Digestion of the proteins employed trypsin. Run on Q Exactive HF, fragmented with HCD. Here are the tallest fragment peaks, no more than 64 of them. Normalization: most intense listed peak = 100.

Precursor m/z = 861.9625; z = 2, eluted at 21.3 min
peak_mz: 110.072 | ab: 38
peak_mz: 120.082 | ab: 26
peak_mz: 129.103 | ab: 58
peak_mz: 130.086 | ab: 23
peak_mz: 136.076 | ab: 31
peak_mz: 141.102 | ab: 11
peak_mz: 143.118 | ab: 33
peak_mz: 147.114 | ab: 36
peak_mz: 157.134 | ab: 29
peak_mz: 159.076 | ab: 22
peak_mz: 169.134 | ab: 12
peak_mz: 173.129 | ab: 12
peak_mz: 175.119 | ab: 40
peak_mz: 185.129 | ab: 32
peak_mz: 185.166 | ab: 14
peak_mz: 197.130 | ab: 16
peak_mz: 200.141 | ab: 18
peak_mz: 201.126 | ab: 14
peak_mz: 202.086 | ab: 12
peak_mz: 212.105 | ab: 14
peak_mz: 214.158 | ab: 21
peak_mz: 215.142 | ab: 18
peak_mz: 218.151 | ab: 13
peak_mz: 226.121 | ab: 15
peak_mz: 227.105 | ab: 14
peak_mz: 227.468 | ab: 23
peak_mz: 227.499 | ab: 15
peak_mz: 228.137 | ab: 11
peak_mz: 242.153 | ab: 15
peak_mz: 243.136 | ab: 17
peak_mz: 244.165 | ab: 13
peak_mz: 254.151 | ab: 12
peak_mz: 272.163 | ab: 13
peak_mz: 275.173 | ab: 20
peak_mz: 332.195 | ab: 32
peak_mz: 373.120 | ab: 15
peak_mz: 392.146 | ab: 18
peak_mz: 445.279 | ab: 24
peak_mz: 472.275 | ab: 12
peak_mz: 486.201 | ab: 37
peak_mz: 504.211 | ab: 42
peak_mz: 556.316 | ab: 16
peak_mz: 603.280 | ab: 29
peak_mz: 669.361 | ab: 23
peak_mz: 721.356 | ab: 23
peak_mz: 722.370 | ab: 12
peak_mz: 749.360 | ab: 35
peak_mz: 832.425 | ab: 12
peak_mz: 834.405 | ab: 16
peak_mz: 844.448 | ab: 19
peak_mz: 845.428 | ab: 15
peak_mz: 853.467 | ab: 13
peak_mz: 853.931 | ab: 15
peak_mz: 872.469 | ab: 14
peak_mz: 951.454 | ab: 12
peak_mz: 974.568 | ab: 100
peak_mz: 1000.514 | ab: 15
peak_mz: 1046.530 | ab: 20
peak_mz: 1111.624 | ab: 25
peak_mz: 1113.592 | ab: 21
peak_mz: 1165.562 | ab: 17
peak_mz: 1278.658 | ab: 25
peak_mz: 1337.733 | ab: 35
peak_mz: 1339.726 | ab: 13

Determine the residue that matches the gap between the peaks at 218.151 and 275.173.
The spacing of 57.022 matches glycine (G), whose residue mass is 57.021.

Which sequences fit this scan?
{"ALSNPEHPFTAIIGGAK": "99%"}

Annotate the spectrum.
147.114 (y1 +K), 218.151 (y2 +A), 275.173 (y3 +G), 332.195 (y4 +G), 445.279 (y5 +I), 974.568 (y10), 1111.624 (y11 +H), 556.316 (y11^2), 1337.733 (y13 +PE), 669.361 (y13^2), 185.129 (b2 +AL), 272.163 (b3 +S), 749.360 (b7), 1165.562 (b11), 1278.658 (b12 +I), 129.103 (y1-H2O), 130.086 (y1-NH3), 200.141 (y2-H2O), 201.126 (y2-NH3), 254.151 (b3-H2O), 157.134 (a2), 244.165 (a3), 212.105 (int. NP), 227.105 (int. PE), 228.137 (int. IGG), 110.072 (Imm-H), 120.082 (Imm-F)

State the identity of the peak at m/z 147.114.
The peak at m/z 147.114 belongs to y1, i.e. the last residue (K), charge 1+.

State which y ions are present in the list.
y1, y2, y3, y4, y5, y10, y11 and y13.

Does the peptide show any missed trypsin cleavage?
It has none.

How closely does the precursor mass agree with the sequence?
The calculated m/z is 861.9623, so the error is +0.2 ppm.